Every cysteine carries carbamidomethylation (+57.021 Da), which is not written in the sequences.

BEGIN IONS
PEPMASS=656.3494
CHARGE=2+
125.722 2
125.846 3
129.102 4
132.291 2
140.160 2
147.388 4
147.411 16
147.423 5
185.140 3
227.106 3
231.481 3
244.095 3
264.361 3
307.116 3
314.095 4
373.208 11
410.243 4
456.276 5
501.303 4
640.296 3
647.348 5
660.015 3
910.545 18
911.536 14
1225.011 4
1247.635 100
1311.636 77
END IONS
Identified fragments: [(373.208, "y3"), (501.303, "y4"), (910.545, "y8"), (244.095, "b2"), (129.102, "y1-H2O"), (314.095, "b3-NH3"), (647.348, "prec-H2O²⁺")]
Top hit: QDSAPVNVKPEK
Match confidence: 90%
Mods: none
Chemical formula: C56H94N16O20
Intensity explained: 16%
Protein's organism: Trichoplusia ni
Precursor neutral mass: 1310.684 Da

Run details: Species listed for the study: Spodoptera frugiperda and Trichoplusia ni. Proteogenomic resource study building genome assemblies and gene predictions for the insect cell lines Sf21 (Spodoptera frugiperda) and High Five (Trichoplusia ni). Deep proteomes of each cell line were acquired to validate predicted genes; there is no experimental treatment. Experimental condition: strain: High Five; material: cells; extract: tryptic peptides, high pH reversed-phase prefractionated; method: MaxQuant Andromeda peak list, HCD FTMS. Peptides were generated by digestion with trypsin. Multiply charged fragments may be listed at their singly charged m/z, since the data were charge-deconvoluted.